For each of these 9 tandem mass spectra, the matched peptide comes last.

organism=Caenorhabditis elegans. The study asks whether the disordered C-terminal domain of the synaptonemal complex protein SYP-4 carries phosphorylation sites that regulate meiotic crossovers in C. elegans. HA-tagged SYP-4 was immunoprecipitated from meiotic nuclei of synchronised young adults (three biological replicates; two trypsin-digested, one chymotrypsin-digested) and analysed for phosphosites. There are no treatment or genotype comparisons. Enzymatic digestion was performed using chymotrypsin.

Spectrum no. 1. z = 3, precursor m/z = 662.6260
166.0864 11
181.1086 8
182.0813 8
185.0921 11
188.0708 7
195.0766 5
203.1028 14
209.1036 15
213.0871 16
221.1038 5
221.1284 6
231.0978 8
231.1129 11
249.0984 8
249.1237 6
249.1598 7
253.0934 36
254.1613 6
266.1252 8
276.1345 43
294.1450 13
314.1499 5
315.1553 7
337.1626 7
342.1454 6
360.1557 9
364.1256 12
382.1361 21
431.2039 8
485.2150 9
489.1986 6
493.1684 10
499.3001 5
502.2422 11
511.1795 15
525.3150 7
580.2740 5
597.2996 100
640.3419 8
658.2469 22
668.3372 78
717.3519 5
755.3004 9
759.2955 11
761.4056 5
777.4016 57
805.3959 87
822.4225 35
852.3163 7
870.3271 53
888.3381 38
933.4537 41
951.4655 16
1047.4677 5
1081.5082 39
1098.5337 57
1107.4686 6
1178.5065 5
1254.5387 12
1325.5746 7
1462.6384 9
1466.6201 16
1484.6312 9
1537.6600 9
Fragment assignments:
166.09 y1 +F
294.15 y2 +Q
431.20 y3 +H
502.24 y4 +A
1098.53 y9
231.10 b2 +ET
888.34 b7
1484.63 b12
276.13 y2-H2O
485.22 y4-NH3
1081.51 y9-NH3
1462.64 y12-NH3
213.09 b2-H2O
360.16 b3-H2O
489.20 b4-H2O
755.30 b6-H2O
870.33 b7-H2O
1466.62 b12-H2O
1537.66 b13-H2O
203.10 a2
337.16 internal-AHQ
364.13 internal-EHD-H2O
382.14 internal-EHD
511.18 internal-EEHD
597.30 internal-PREVD
668.34 internal-PREVDA
Best candidate: ETFEEHDPREVDAHQF (90%)
Taxon: Caenorhabditis elegans

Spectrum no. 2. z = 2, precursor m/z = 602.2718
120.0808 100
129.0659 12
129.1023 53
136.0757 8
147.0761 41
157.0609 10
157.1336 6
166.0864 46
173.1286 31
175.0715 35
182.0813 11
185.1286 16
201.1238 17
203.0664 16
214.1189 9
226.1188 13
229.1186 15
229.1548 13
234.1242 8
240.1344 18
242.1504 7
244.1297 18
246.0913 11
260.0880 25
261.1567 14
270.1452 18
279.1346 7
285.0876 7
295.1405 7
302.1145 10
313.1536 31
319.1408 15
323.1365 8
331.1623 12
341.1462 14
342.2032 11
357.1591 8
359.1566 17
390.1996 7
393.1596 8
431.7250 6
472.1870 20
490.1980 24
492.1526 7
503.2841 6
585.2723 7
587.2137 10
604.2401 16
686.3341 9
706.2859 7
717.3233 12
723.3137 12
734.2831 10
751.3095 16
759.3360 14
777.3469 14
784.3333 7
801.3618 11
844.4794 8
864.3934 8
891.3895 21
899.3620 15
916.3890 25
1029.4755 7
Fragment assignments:
166.09 y1 +F
313.15 y2 +F
686.33 y5 +KMN
801.36 y6 +D
916.39 y7 +D
1029.48 y8 +I
175.07 b2 +SS
777.35 b7
891.39 b8 +N
784.33 y6-NH3
899.36 y7-NH3
157.06 b2-H2O
270.15 b3-H2O
759.34 b7-H2O
147.08 a2
359.16 internal-DDK
393.16 internal-MNF
490.20 internal-DDKM
120.08 imm(F)
Best candidate: SSIDDKMNFF (99%)
Taxon: Caenorhabditis elegans

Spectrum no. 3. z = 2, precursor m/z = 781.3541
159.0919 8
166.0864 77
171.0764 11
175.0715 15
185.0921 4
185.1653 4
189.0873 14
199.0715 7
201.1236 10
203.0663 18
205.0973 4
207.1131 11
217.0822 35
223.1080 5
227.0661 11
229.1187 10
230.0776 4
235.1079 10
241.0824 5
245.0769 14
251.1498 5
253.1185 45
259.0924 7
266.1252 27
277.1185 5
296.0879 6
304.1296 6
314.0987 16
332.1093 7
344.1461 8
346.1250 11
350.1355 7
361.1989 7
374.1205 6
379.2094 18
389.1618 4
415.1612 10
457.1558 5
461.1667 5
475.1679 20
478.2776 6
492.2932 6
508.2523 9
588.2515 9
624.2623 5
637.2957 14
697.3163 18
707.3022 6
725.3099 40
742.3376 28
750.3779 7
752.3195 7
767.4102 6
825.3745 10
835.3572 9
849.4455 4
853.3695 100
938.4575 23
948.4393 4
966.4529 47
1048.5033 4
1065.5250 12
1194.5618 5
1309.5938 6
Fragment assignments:
166.09 y1 +F
253.12 y2 +S
217.08 b2 +TD
346.13 b3 +E
475.17 b4 +E
588.25 b5 +L
725.31 b6 +H
853.37 b7 +Q
966.45 b8 +I
1065.53 b9 +V
1194.56 b10 +E
1309.59 b11 +D
235.11 y2-H2O
350.14 y3-H2O
199.07 b2-H2O
457.16 b4-H2O
707.30 b6-H2O
835.36 b7-H2O
948.44 b8-H2O
1048.50 b9-NH3
189.09 a2
697.32 a6
825.37 a7
938.46 a8
175.07 internal-DS-CO
201.12 internal-VE-CO
203.07 internal-DS
227.07 internal-DE-H2O
229.12 internal-VE
241.08 internal-EE-H2O
245.08 internal-DE
251.15 internal-LH
259.09 internal-EE
266.13 internal-HQ
314.10 internal-EDS-H2O
332.11 internal-EDS
344.15 internal-VED
374.12 internal-DEE
379.21 internal-LHQ
478.28 internal-HQIV
492.29 internal-LHQI
508.25 internal-ELHQ
Best candidate: TDEELHQIVEDSF (99%)
Taxon: Caenorhabditis elegans

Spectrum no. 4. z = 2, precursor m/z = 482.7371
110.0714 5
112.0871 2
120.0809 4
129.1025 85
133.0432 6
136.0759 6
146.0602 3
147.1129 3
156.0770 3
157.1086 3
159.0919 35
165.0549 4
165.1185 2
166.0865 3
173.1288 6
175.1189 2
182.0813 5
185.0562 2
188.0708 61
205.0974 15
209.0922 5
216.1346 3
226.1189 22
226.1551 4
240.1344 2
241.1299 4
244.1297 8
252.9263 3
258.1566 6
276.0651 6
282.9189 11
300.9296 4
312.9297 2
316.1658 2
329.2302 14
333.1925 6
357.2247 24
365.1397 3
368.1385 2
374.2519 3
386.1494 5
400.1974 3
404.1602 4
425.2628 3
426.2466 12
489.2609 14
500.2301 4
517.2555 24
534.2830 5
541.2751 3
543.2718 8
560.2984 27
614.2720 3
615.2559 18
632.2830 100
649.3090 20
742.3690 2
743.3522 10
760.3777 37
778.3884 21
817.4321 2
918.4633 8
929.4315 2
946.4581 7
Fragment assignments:
205.10 y1 +W
333.19 y2 +K
258.16 b2 +RT
357.22 b3 +V
517.26 b4 +C[+57.0215]
632.28 b5 +D
760.38 b6 +K
316.17 y2-NH3
241.13 b2-NH3
500.23 b4-NH3
614.27 b5-H2O
615.26 b5-NH3
742.37 b6-H2O
743.35 b6-NH3
329.23 a3
489.26 a4
216.13 internal-DK-CO
244.13 internal-DK
276.07 internal-C[+57.0215]D
404.16 internal-C[+57.0215]DK
112.09 imm(R-NH3)
133.04 imm(C(cam))
159.09 imm(W)
Best candidate: RTVC[+57.0215]DKW (99%)

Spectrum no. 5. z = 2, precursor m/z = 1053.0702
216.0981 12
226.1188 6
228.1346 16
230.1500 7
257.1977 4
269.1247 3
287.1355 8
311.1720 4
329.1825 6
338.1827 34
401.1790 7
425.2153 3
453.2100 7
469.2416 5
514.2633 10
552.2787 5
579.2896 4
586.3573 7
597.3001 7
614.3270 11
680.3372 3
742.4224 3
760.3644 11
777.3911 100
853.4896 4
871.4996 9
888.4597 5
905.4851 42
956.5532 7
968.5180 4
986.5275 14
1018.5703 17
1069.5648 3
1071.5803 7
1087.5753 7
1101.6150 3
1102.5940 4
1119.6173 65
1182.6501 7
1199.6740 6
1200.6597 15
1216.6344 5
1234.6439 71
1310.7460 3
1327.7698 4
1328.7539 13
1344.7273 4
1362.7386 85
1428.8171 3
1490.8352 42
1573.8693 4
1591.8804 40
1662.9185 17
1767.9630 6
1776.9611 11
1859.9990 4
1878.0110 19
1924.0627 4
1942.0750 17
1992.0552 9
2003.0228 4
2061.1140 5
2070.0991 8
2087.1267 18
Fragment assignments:
338.18 y2 +RY
453.21 y3 +D
552.28 y4 +V
680.34 y5 +Q
777.39 y6 +P
905.49 y7 +K
1018.57 y8 +I
1119.62 y9 +T
1234.64 y10 +D
1362.74 y11 +K
1490.84 y12 +K
1591.88 y13 +T
1662.92 y14 +A
1776.96 y15 +N
1878.01 y16 +T
1992.06 y17 +N
228.13 b2 +LN
329.18 b3 +T
514.26 b5 +NA
871.50 b8 +TKK
986.53 b9 +D
1087.58 b10 +T
1200.66 b11 +I
1328.75 b12 +K
1767.96 b16
1924.06 b17 +R
760.36 y6-NH3
888.46 y7-NH3
1101.62 y9-H2O
1102.59 y9-NH3
1216.63 y10-H2O
1344.73 y11-H2O
1573.87 y13-H2O
1860.00 y16-H2O
311.17 b3-H2O
425.22 b4-H2O
597.30 b6-H2O
853.49 b8-H2O
968.52 b9-H2O
1069.56 b10-H2O
1182.65 b11-H2O
1310.75 b12-H2O
216.10 internal-NT
226.12 internal-PQ
230.15 internal-TK
257.20 internal-KK
269.12 internal-TNA-H2O
287.14 internal-TNA
401.18 internal-NTNA
Best candidate: LNTNATKKDTIKPQVDRY (99%)
Taxon: Caenorhabditis elegans

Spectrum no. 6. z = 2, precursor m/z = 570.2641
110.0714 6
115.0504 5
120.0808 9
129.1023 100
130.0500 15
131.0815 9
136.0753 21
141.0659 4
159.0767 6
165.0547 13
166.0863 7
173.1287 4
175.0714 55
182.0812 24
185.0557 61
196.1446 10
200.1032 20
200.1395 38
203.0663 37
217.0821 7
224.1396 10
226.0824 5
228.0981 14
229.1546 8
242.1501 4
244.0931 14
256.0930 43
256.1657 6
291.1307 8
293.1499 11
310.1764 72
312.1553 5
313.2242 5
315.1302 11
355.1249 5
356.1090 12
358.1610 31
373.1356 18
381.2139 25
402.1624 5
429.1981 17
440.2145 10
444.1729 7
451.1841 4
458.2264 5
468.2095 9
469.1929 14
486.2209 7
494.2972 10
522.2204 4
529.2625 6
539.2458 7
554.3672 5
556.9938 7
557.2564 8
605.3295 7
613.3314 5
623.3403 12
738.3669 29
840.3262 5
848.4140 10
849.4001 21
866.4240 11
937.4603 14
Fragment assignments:
182.08 y1 +Y
310.18 y2 +K
381.21 y3 +A
494.30 y4 +L
623.34 y5 +E
738.37 y6 +D
866.42 y7 +Q
937.46 y8 +A
203.07 b2 +DS
402.16 b4 +AQ
293.15 y2-NH3
605.33 y5-H2O
848.41 y7-H2O
849.40 y7-NH3
185.06 b2-H2O
256.09 b3-H2O
175.07 a2
131.08 internal-SA-CO
141.07 internal-SA-H2O
159.08 internal-SA
200.10 internal-AQ
200.14 internal-AK
244.09 internal-QD
313.22 internal-LAK
315.13 internal-AQD
355.12 internal-QDE-H2O
358.16 internal-DEL
373.14 internal-QDE
429.20 internal-DELA
444.17 internal-AQDE
486.22 internal-QDEL
136.08 imm(Y)
Best candidate: DSAQDELAKY (99%)
Taxon: Caenorhabditis elegans

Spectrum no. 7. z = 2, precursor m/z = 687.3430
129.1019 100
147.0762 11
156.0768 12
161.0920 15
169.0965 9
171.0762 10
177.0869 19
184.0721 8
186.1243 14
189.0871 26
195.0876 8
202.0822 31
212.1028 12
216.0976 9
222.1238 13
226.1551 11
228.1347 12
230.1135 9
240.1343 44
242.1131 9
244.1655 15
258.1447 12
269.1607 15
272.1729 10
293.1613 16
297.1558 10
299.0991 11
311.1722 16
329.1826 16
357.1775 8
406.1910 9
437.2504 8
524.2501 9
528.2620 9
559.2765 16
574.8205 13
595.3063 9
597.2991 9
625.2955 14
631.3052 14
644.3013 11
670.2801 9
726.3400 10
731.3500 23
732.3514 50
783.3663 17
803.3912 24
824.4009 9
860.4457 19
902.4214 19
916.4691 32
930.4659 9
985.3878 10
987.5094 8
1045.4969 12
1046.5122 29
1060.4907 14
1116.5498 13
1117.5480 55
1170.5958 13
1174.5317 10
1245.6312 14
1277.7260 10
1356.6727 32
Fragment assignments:
731.35 y6
916.47 y8 +GK
1045.50 y9 +E
1116.55 y10 +A
258.14 b2 +EK
329.18 b3 +A
357.18 y6-H2O²⁺
240.13 b2-H2O
311.17 b3-H2O
Best candidate: EKAEGKTGRPDW (90%)
Taxon: Caenorhabditis elegans

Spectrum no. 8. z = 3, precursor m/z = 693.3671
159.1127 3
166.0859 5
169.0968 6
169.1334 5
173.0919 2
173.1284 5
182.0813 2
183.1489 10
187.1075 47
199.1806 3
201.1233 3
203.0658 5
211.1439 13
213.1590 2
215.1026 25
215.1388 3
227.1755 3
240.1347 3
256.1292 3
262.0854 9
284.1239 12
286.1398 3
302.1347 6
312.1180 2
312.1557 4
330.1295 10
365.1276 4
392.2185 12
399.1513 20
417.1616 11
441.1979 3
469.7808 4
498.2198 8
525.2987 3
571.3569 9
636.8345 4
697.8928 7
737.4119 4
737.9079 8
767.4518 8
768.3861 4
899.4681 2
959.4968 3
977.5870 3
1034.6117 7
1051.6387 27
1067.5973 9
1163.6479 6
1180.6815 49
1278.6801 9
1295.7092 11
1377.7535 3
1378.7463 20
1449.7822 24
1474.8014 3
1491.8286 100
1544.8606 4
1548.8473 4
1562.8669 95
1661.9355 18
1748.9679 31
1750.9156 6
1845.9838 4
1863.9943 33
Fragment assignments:
571.36 y5
1051.64 y10
1180.68 y11 +E
1295.71 y12 +D
697.89 y13²⁺ +V
1491.83 y14 +P
1562.87 y15 +A
1661.94 y16 +V
1748.97 y17 +S
1863.99 y18 +D
215.10 b2 +DV
330.13 b3 +D
417.16 b4 +S
201.12 y2-H2O
767.45 y7-NH3
977.59 y9-NH3
1034.61 y10-NH3
1163.65 y11-NH3
1278.68 y12-NH3
1377.75 y13-NH3
1474.80 y14-NH3
737.41 y14-H2O²⁺
737.91 y14-NH3²⁺
1544.86 y15-H2O
1845.98 y18-H2O
312.12 b3-H2O
399.15 b4-H2O
498.22 b5-H2O
187.11 a2
302.13 a3
169.10 internal-AP
183.15 internal-PI-CO
203.07 internal-DS
211.14 internal-PI
284.12 internal-EGP
312.16 internal-PVD
441.20 internal-PVDE
Best candidate: DVDSVAPVDEGPIGRPVRSL (99%)
Taxon: Caenorhabditis elegans

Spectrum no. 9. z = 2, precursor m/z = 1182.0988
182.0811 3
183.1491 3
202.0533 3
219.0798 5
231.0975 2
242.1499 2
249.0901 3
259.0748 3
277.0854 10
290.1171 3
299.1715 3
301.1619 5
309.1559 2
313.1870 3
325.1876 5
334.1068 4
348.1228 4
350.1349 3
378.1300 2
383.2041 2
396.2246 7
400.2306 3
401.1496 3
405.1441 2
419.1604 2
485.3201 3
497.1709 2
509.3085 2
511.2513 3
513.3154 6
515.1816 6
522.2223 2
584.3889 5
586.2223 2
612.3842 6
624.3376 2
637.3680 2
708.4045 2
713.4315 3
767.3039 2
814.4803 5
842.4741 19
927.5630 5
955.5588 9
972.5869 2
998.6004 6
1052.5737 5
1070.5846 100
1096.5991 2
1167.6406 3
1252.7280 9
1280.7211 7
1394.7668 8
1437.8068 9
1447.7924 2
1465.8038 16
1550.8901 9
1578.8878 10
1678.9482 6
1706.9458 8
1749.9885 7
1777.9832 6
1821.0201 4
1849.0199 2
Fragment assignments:
182.08 y1 +Y
515.18 y4 +M[+15.9949]EG
586.22 y5 +A
301.16 b3 +GSR
400.23 b4 +V
513.32 b5 +I
612.38 b6 +V
713.43 b7 +T
842.47 b8 +E
955.56 b9 +I
1070.58 b10 +D
1167.64 b11 +P
1280.72 b12 +I
1394.77 b13 +N
1465.80 b14 +A
1578.89 b15 +L
1706.95 b16 +Q
1777.98 b17 +A
1849.02 b18 +A
350.13 y3-H2O
497.17 y4-H2O
522.22 y5-CH4SO
767.30 y7-H2O
383.20 b4-NH3
1052.57 b10-H2O
1447.79 b14-H2O
485.32 a5
584.39 a6
814.48 a8
927.56 a9
1252.73 a12
1437.81 a14
1550.89 a15
1678.95 a16
1749.99 a17
1821.02 a18
219.08 internal-AM[+15.9949]
231.10 internal-TE
242.15 internal-LQ
249.09 internal-M[+15.9949]E-CO
259.07 internal-M[+15.9949]E-H2O
277.09 internal-M[+15.9949]E
290.12 internal-AAM[+15.9949]
299.17 internal-INA
313.19 internal-ALQ
325.19 internal-PIN
334.11 internal-M[+15.9949]EG
348.12 internal-AM[+15.9949]E
396.22 internal-PINA
405.14 internal-AM[+15.9949]EG
419.16 internal-AAM[+15.9949]E
509.31 internal-PINAL
637.37 internal-PINALQ
Best candidate: GSRVIVTEIDPINALQAAM[+15.9949]EGY (99%)
Taxon: Caenorhabditis elegans